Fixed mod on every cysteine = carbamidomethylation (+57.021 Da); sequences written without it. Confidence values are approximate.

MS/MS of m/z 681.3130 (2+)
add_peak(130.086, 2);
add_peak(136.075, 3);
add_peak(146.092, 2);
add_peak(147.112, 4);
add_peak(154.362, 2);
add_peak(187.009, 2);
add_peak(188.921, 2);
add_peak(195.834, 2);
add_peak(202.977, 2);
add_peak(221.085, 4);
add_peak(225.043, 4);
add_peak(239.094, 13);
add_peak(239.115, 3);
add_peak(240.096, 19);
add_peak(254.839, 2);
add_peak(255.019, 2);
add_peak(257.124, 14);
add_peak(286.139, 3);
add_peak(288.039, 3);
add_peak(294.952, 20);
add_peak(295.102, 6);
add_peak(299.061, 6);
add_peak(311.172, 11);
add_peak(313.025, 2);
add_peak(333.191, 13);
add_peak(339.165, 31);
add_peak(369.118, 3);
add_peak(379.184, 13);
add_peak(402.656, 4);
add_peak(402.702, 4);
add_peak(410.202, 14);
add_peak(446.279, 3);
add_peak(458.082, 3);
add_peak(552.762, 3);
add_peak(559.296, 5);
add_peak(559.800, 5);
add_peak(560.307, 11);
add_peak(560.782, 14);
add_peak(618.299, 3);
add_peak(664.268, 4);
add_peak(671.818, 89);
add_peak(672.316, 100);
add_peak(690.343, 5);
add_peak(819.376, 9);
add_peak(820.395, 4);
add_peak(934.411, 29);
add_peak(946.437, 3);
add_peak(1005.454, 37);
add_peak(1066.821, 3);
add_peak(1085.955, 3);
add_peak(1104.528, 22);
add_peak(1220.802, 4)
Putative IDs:
1. QQVADEDEIWK picked at isotope +1 (40%)
2. Q[+0.9840]QVADEDEIWK (40%)
3. QQ[+0.9840]VADEDEIWK (5%)
Protein: Protein PRRC2C (PRRC2C, Q9Y520) | Location: 436-446 | Observed mass: 1360.611 Da (M+1 peak)
Fragment ions for the leading candidate:
precursor-NH3^2+: 672.316
precursor-H2O^2+: 671.818
y_8: 1005.454
b_3-NH3: 339.165
y_7: 934.411
y_9: 1104.528
b_2-NH3: 240.096
b_2: 257.124
y_6^2+: 410.202
y_2: 333.191
y_6: 819.376
y_5: 690.343
y_1: 147.112
y_9^2+: 552.762
y_3: 446.279
b_2-H2O: 239.115
int. VAD: 286.139
y_1-NH3: 130.086

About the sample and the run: This sample is of Homo sapiens origin. The enzyme used for digestion was trypsin. Ion dissociation was performed by HCD.